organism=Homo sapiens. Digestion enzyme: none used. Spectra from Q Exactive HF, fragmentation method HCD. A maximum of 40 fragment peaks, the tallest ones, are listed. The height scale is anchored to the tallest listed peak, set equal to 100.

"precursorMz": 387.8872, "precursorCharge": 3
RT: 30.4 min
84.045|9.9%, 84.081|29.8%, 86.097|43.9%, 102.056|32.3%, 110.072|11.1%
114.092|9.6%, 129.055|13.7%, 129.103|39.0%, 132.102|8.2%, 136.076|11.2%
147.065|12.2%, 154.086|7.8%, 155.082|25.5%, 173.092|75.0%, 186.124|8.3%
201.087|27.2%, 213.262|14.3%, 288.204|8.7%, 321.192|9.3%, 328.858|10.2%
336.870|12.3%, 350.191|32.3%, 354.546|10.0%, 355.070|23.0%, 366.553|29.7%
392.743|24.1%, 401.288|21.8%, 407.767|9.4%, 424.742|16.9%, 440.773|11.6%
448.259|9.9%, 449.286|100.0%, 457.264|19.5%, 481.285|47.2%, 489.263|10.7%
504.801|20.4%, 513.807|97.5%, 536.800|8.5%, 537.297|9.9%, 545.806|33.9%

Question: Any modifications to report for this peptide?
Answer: Reportable modification: yes; oxidation on M3.

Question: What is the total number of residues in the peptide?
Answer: A total of 9 residues.

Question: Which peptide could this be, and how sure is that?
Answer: AEM(+15.99)REKLRL (almost certain)

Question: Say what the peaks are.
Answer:
132.102,y1+
288.204,y2+
401.288,y3+
407.767,y6++
481.285,y7++
321.192,y7+++
545.806,y8++
201.087,b2+
114.092,y1-H2O+
449.286,y7-CH4SO++
513.807,y8-CH4SO++
536.800,y8-H2O++
537.297,y8-NH3++
173.092,a2+
366.553,parent-CH4SO+++
84.045,imm(E-H2O)
84.081,imm(K-NH3)
86.097,imm(L/I)
102.056,imm(E)